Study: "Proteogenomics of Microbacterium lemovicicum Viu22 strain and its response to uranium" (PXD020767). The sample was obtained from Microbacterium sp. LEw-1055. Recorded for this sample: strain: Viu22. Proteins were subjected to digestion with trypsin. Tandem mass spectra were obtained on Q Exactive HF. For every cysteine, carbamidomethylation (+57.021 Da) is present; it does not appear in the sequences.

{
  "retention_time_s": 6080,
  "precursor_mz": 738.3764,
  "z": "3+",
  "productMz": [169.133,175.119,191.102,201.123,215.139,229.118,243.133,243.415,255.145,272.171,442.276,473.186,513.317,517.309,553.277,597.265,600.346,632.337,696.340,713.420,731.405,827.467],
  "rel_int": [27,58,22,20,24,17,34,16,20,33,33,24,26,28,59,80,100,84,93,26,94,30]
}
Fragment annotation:
y_1	175.119
internal LS	201.123
a_2	215.139
internal DI	229.118
b_2	243.133
y_2-17	255.145
y_2	272.171
y_4	442.276
b_4	473.186
y_5	513.317
y_6	600.346
y_7	713.420
y_8	827.467
Interpretation: IEDDILMTSDGPVNLSAGIPR (0.90)
Chemical formula: C94H157N25O34S | Calculated monoisotopic mass: 2212.1045 Da | Mass error: +1.3 ppm | Explained intensity: 47% | Cleavages seen: 9 of 20 | Neutral mass: 2212.107 Da | Residues the ladder does not order: I1-E2, I5-V13, G18-I19